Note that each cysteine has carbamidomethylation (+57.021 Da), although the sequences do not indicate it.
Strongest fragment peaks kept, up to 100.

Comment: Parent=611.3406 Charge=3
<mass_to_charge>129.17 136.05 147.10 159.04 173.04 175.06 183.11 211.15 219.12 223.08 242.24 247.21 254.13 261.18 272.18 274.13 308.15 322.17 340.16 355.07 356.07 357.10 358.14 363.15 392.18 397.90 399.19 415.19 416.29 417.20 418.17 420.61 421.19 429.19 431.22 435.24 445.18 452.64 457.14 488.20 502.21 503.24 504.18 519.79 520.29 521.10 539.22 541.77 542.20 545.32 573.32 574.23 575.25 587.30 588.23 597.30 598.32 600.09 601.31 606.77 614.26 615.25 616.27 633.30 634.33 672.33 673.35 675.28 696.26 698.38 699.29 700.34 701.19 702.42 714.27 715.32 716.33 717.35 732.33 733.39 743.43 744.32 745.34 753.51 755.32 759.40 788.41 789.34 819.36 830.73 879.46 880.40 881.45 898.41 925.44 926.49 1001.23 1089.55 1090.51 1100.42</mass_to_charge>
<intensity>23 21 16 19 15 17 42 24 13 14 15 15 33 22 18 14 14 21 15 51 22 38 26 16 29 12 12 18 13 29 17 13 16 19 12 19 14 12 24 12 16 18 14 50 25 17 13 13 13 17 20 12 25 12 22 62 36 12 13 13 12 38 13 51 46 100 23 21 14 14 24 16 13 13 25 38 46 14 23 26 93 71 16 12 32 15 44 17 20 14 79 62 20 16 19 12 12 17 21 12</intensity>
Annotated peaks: 147.10 -> y1; 392.18 -> y4; 520.29 -> y5; 633.30 -> y6; 732.33 -> y7; 879.46 -> y8; 1089.55 -> y10; 545.32 -> y10²⁺; 254.13 -> b2; 417.20 -> b3; 615.25 -> b5; 743.43 -> b6; 502.21 -> y5-H2O; 503.24 -> y5-NH3; 399.19 -> b3-H2O; 597.30 -> b5-H2O; 587.30 -> a5; 715.32 -> y7-NH3 or a6; 136.05 -> immonium Y
Rank 1: RPYPTQPIFVIQSSAK
Assignment confidence: near certain
Runners-up: none found
PTMs: none
Chemical formula: C85H134N22O23
Calculated monoisotopic mass: 1830.9992 Da
Precursor error: +0.4 ppm
Matched intensity: 26%
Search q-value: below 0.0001
Protein: HI0933-like protein (Tery_4574, Q10W24)
Protein positions: 248-263
Protein's organism: Trichodesmium erythraeum
Precursor neutral mass: 1831.000 Da

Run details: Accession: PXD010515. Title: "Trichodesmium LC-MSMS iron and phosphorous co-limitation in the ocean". Biological source: Trichodesmium erythraeum IMS101. The sample: strain: IMS101. Proteolysis was carried out with trypsin. These spectra were measured on Orbitrap Fusion. Fragment m/z values are accurate only to about 0.5.